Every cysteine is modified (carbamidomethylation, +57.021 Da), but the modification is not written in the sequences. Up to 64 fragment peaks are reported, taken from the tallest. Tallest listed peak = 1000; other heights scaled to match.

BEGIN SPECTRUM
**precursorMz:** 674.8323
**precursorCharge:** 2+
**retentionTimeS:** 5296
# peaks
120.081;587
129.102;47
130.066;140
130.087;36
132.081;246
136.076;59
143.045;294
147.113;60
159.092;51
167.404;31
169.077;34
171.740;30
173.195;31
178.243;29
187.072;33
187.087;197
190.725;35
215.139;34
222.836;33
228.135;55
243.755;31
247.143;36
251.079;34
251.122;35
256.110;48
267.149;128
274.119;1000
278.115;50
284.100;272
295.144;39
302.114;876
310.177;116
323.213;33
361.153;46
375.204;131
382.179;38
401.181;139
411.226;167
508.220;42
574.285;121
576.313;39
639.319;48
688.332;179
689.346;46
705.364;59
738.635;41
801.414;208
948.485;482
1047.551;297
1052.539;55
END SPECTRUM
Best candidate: DWVFLNYTYK (weak, 50%); else DWVFINYTYK (weak, 50%)
These differ only by I and L, which have the same mass.
Precursor neutral mass: 1347.650 Da
Fragment annotation (first sequence):
* 147.113 = y1
* 310.177 = y2
* 411.226 = y3
* 574.285 = y4
* 688.332 = y5
* 801.414 = y6
* 948.485 = y7
* 1047.551 = y8
* 302.114 = b2
* 401.181 = b3
* 129.102 = y1-H2O
* 130.087 = y1-NH3
* 284.100 = b2-H2O
* 274.119 = a2
* 228.135 = LN internal
* 247.143 = VF internal
* 278.115 = NY internal
* 375.204 = FLN internal
* 120.081 = immonium F
* 136.076 = immonium Y
* 159.092 = immonium W

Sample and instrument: Source species: Homo sapiens. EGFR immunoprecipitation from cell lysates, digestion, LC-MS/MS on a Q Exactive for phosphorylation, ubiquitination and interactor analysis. Sample conditions: material: cells; genotype: wild type EGFR; treatment: EGF; extract: EGFR immunoprecipitate; method: AP-MS, Q Exactive. The peptides result from digestion with trypsin. Spectra were acquired by HCD fragmentation.